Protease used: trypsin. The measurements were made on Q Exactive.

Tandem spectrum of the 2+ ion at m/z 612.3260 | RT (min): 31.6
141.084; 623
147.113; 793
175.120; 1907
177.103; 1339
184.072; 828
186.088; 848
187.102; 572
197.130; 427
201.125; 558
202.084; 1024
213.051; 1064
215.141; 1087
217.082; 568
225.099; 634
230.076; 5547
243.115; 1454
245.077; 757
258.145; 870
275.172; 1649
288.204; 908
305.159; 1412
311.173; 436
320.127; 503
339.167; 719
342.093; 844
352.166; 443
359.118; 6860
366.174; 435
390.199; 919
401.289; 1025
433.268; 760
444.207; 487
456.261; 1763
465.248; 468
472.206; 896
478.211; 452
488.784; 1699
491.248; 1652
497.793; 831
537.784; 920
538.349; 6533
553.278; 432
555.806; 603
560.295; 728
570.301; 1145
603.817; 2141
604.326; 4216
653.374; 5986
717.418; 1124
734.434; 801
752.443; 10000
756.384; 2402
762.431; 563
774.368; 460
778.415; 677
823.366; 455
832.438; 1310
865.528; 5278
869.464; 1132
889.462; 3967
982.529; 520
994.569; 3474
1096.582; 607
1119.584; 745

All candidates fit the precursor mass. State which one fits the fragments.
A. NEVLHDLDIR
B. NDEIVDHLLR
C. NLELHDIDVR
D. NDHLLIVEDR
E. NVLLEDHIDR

The peptide is NDEIVDHLLR (B).

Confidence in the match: very likely
Fragment ions: 175.120 -> y1; 202.084 -> a2; 213.051 -> b2-NH3; 217.082 -> internal-DE-CO; 230.076 -> b2; 245.077 -> internal-DE; 288.204 -> y2; 342.093 -> b3-NH3; 359.118 -> b3; 401.289 -> y3; 433.268 -> y7++; 444.207 -> a4; 465.248 -> internal-IVDH; 472.206 -> b4; 488.784 -> y8-H2O++; 497.793 -> y8++; 538.349 -> y4; 603.817 -> prec-NH3++; 653.374 -> y5; 734.434 -> y6-H2O; 752.443 -> y6; 823.366 -> b7; 865.528 -> y7; 994.569 -> y8